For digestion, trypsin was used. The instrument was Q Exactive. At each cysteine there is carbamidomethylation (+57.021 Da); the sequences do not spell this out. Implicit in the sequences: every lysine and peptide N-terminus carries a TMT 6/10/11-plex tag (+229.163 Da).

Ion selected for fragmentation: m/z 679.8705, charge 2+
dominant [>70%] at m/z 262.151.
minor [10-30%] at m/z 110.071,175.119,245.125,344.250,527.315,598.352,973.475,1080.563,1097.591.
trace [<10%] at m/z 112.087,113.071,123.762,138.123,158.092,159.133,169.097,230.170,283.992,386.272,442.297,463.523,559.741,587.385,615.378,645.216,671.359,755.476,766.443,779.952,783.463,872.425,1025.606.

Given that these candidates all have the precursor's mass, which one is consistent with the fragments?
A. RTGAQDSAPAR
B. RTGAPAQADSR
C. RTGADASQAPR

B - RTGAPAQADSR.

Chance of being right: 99%
Fragment ions: imm(R-NH3) (112.087), y1-NH3 (158.092), int. AP (169.097), y1 (175.119), cleaved tag (230.170), y2-NH3 (245.125), y2 (262.151), b1 (386.272), b3-NH3 (527.315), a4 (587.385), b4-NH3 (598.352), b4 (615.378), precursor-NH3^2+ (671.359), a6 (755.476), b6-NH3 (766.443), b6 (783.463), y9 (872.425), y10 (973.475), b9-NH3 (1080.563), b9 (1097.591)